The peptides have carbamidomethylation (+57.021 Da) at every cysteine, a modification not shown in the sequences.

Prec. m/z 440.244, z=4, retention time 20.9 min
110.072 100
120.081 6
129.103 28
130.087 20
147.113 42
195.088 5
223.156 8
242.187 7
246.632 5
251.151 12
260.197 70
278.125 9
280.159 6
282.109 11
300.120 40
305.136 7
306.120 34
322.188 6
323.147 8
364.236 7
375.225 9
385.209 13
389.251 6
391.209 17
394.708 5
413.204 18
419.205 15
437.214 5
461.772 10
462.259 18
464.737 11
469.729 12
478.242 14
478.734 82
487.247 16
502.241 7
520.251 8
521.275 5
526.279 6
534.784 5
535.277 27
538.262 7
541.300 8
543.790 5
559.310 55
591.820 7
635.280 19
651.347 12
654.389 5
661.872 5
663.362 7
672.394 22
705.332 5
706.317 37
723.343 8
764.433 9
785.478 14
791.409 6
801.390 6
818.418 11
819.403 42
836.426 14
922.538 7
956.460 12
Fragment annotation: imm. H = 110.072, y1-H2O = 129.103, y1-NH3 = 130.087, y1 = 147.113, internal GH = 195.088, internal HI-CO = 223.156, y2-H2O = 242.187, internal HI = 251.151, y2 = 260.197, y5²⁺ = 280.159, internal PSD-H2O = 282.109, internal PSD = 300.120, b3-H2O = 305.136, b3-NH3 = 306.120, internal AIH = 322.188, b3 = 323.147, internal IHI = 364.236, y3 = 375.225, internal LPSD = 413.204, b4-NH3 = 419.205, internal DAIH = 437.214, y8²⁺ = 461.772, y4 = 462.259, b9-H2O²⁺ = 478.242, b9-NH3²⁺ = 478.734, b9²⁺ = 487.247, b5-NH3 = 520.251, b10-H2O²⁺ = 534.784, b10-NH3²⁺ = 535.277, y5-H2O = 541.300, b10²⁺ = 543.790, y5 = 559.310, b11-NH3²⁺ = 591.820, b6-NH3 = 635.280, y6-H2O = 654.389, y12²⁺ = 661.872, y6 = 672.394, b7-H2O = 705.332, b7-NH3 = 706.317, b7 = 723.343, y7 = 785.478, b8-H2O = 818.418, b8-NH3 = 819.403, b8 = 836.426, y8 = 922.538, b9-NH3 = 956.460
Best match: QGHITDAIHILPSDIK
Confidence in the match: 0.99
Next best: none in contention
PTMs: none
Chemical formula: C78H128N22O24
Calculated monoisotopic mass: 1756.9472 Da
Share of listed intensity explained: 86%
Cleavages seen: 11 of 15
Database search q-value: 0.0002
Taxon: Vibrio cholerae
Neutral mass: 1756.947 Da

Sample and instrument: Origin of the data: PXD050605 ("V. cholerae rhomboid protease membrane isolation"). The origin of the sample is Vibrio cholerae O1 biovar El Tor str. N16961. Recorded for this sample: strain: N16961; material: membrane fraction; fraction: gel band 10. Digestion protease: trypsin. Mass spectrometer: Orbitrap Fusion Lumos.